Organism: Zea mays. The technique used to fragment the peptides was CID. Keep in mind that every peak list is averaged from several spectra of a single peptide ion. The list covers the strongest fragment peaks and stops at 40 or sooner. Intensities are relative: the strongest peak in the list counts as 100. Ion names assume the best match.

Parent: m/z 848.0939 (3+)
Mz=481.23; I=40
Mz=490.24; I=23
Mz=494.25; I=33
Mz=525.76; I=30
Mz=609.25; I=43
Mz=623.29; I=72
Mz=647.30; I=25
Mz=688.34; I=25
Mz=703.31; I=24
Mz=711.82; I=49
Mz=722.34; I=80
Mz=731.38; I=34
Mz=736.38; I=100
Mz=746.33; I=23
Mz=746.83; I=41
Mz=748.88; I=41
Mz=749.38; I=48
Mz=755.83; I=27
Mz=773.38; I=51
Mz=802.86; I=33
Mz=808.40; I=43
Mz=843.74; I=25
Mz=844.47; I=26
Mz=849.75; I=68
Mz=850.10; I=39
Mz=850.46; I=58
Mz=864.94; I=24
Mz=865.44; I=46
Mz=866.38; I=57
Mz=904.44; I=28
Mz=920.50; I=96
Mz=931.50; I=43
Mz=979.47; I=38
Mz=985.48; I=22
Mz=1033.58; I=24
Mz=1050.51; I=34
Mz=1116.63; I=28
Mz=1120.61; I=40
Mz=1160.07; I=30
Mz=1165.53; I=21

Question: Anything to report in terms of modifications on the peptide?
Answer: None.

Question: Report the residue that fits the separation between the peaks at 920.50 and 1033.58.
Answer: The step is 113.08; leucine or isoleucine (L/I) has residue mass 113.08 and matches it.

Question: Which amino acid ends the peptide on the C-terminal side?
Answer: Lysine, symbol K.

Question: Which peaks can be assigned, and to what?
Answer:
494.25: y4
623.29: y5 +E
736.38: y6 +L
920.50: y8 +AL
1033.58: y9 +I
1120.61: y10 +S
609.25: b6
722.34: b7 +L
866.38: b9 +GS
979.47: b10 +I
490.24: b10++
1050.51: b11 +A
525.76: b11++
1165.53: b12 +D
647.30: b13++ +Q
711.82: b14++ +E
773.38: y14-H2O++
481.23: b10-H2O++
746.33: b15-H2O++
802.86: b16-H2O++
746.83: b15-H2O++ 13C

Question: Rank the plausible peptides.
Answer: HEAAEALGSIADQESIALLEEFAK
How sure: 99%

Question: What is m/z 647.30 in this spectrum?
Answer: Assignment for m/z 647.30: b13++, i.e. the first 13 residues (HEAAEALGSIADQ), charge 2+.

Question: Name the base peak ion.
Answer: The identity of the m/z 736.38 peak is y6: the last 6 residues (LEEFAK), charge 1+.

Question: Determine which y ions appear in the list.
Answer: y4, y5, y6, y8, y9 and y10.

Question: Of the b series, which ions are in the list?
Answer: b6, b7, b9, b10, b11, b12, b13 and b14.